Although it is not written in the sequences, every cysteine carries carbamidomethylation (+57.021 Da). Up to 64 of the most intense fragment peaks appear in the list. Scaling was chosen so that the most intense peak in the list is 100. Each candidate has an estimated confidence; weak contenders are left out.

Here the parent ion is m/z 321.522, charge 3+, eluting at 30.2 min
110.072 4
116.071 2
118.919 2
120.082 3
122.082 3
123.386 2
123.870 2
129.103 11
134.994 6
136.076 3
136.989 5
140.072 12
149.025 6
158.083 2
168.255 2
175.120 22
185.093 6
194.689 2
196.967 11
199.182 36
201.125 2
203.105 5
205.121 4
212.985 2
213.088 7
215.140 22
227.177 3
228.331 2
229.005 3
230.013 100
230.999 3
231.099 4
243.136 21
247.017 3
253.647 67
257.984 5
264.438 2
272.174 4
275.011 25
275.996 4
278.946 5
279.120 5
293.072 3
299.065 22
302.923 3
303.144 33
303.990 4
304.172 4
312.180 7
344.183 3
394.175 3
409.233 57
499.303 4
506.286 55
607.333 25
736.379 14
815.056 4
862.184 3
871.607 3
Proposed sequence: IIETPPHR
Match confidence: 99%
PTMs: none
Formula: C43H71N13O12
Calculated mass: 961.5345 Da
Intensity explained: 52%
Bond coverage: 6 of 7
Observed mass: 961.544 Da
Peak identities:
imm(H)	110.072
y1	175.120
a2	199.182
int. ET-28	203.105
y3(2+)	205.121
int. ET-18	213.088
int. IE-28	215.140
b2	227.177
int. ET	231.099
int. IE	243.136
y4(2+)	253.647
y5(2+)	304.172
y2	312.180
int. IET	344.183
y3	409.233
y4	506.286
y5	607.333
y6	736.379

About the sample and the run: This one is from Homo sapiens. The enzyme used for digestion was trypsin. Fragmentation was done with HCD.